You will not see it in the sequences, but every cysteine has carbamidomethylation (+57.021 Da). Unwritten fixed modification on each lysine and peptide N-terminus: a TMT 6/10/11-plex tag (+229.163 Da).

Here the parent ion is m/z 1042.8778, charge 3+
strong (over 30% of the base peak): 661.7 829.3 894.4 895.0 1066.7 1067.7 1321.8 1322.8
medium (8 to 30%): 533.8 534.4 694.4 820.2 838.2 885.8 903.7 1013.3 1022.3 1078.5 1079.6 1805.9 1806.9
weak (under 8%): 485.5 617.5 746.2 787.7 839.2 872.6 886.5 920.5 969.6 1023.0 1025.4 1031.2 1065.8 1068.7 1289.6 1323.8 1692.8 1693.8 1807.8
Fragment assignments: 617.5 y4; 872.6 y7; 969.6 y8; 485.5 y8^2+; 1066.7 y9; 533.8 y9^2+; 1321.8 y12; 661.7 y12^2+; 1025.4 y20^2+; 694.4 b3; 920.5 b5; 1078.5 b7; 1289.6 b9; 1692.8 b14; 1805.9 b15; 903.7 b15^2+; 1031.2 b18^2+; 838.2 b14-H2O^2+; 894.4 b15-H2O^2+; 1022.3 b18-H2O^2+; 1067.7 y9 isotope; 1322.8 y12 isotope; 1693.8 b14 isotope; 1806.9 b15 isotope
Top hit: WDYPEGTPNGGSTTLPSAPPPASAGLK [very likely, 90%]
Modifications: only the fixed ones | Formula: C135[13C]8H218N32[15N]2O44 | Error: +1.3 ppm | Share of listed intensity explained: 70% | Bond coverage: 10 of 26 | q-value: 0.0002 | From protein: Negative regulator of P-body association (NBDY, A0A0U1RRE5) | Organism: Homo sapiens | Neutral mass: 3125.612 Da

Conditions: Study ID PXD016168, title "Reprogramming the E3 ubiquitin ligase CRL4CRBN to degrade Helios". Biological source: Homo sapiens. Conditions of this sample: run type: fraction series; strain: Jurkat; material: cells; health: T-cell acute lymphoblastic leukemia cell line; time: 4 hours; tmt channels: vehicle (DMSO) x3, ALV1 1 µM, ALV2 1 µM; fraction: 24. Cleaved with trypsin. Measured on Orbitrap Fusion Lumos (CID). Fragments were measured at unit resolution, so match them within 0.5 m/z.